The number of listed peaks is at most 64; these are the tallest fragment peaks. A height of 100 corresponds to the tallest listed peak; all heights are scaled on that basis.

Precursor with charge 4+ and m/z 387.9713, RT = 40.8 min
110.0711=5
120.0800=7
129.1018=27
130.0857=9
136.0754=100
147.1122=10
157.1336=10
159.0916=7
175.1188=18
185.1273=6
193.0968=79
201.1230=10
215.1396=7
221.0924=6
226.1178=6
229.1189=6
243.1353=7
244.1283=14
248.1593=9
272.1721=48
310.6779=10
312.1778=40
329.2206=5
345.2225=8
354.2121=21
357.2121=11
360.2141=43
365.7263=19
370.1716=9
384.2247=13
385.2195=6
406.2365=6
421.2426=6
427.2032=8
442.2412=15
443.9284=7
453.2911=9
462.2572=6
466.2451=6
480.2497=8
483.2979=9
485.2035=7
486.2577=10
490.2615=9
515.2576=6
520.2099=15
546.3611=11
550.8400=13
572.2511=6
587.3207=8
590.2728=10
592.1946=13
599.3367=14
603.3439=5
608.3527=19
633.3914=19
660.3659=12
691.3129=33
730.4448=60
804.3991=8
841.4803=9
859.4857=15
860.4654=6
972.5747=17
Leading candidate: GYLDKLEPSK[Carbamidomethyl]ITK (75%); else anything else (25%)
Precursor neutral mass: 1547.856 Da
Annotated peaks: y1 = 147.1122; y2 = 248.1593; y4 = 546.3611; y5 = 633.3914; y6 = 730.4448; y6++ = 365.7263; y7 = 859.4857; y8 = 972.5747; y9++ = 550.8400; y10++ = 608.3527; b2 = 221.0924; y1-H2O = 129.1018; y1-NH3 = 130.0857; y6-NH3++ = 357.2121; y7-H2O = 841.4803; y7-H2O++ = 421.2426; y10-H2O++ = 599.3367; a2 = 193.0968; internal-LD-CO = 201.1230; internal-IT = 215.1396; internal-LD = 229.1189; internal-LE = 243.1353; internal-DK = 244.1283; internal-DKLE = 486.2577; immonium Y = 136.0754

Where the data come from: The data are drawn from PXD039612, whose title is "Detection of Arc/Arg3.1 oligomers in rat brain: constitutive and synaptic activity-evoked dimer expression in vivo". The sample is from Rattus norvegicus. enzyme=trypsin. Fragment spectra were generated by HCD and measured on Orbitrap Exploris 480.